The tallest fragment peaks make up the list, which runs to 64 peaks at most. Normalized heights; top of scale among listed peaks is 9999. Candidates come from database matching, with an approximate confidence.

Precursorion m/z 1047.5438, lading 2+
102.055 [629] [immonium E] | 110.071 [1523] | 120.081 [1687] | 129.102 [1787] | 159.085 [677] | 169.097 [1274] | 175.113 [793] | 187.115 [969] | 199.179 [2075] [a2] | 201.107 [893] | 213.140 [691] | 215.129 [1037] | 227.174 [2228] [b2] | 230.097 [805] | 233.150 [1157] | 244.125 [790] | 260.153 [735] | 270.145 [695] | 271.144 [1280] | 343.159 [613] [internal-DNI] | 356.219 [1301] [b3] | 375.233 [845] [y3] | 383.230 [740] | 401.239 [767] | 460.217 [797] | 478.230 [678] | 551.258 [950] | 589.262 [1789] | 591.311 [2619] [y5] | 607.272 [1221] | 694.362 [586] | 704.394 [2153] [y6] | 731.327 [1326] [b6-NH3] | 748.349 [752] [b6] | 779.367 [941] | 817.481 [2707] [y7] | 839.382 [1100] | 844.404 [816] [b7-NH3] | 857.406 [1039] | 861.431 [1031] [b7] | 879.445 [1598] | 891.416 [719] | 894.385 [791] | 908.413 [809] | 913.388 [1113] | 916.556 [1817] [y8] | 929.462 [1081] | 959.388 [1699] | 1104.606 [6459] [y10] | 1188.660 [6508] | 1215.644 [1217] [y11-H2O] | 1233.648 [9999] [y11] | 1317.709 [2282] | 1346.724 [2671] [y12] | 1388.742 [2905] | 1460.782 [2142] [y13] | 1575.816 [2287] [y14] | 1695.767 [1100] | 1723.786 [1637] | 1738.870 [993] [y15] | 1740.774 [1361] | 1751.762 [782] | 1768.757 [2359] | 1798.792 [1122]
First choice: LLEYDNIEGMVLLSELSR - 99%
Chemical formula: C92H152N22O31S
Mass error: +0.8 ppm
Explained intensity: 46%
Bond coverage: 12 of 17
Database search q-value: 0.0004
Residues whose order the peaks leave open: G9-M10, S14-E15, L16-R18
Another precursor seems to contribute: SATFAEVAEPLVNAAYEAIK (2+, m/z 1047.54): b5 = 478.230, b6 = 607.272, y11 = 1188.660, y12 = 1317.709, y13 = 1388.742

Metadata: Protease: trypsin.